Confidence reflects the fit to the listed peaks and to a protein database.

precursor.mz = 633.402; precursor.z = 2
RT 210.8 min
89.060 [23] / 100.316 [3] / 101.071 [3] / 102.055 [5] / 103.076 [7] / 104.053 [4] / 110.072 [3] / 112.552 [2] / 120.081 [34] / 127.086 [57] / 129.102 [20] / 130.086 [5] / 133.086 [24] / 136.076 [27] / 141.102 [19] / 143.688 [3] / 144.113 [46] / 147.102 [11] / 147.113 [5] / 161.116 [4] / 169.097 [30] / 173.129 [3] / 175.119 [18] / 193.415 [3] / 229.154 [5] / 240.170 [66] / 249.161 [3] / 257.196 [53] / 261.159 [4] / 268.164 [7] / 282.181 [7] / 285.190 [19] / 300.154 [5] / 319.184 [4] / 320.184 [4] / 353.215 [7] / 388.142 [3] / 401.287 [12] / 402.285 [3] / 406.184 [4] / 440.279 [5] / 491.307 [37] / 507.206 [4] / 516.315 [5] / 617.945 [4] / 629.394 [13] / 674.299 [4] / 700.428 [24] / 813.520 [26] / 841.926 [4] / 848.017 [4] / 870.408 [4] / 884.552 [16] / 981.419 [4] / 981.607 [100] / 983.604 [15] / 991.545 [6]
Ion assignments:
175.119  y1
401.287  y3
516.315  y4
629.394  y5
700.428  y6
813.520  y7
884.552  y8
981.607  y9
491.307  y9(2+)
285.190  b2
268.164  b2-NH3
144.113  a1
257.196  a2
141.102  int(PA-CO)
169.097  int(PA)
282.181  int(LPA)
300.154  int(ALD)
353.215  int(PAIA)
Call: [+43.0058]-KLPAIALDLLR, probability 0.98
Theoretical neutral mass: 1264.7867 Da; Bonds covered: 8 of 10; Source protein: Myb-binding protein 1A (MYBBP1A, Q9BQG0); Protein positions: 263-273; Species: Homo sapiens; Neutral mass: 1264.789 Da; Residues the ladder does not order: K1-L2

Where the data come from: The sample analysed here came from Homo sapiens. Conditions of this sample: strain: LoVo. enzyme=trypsin. The technique used to fragment the peptides was HCD.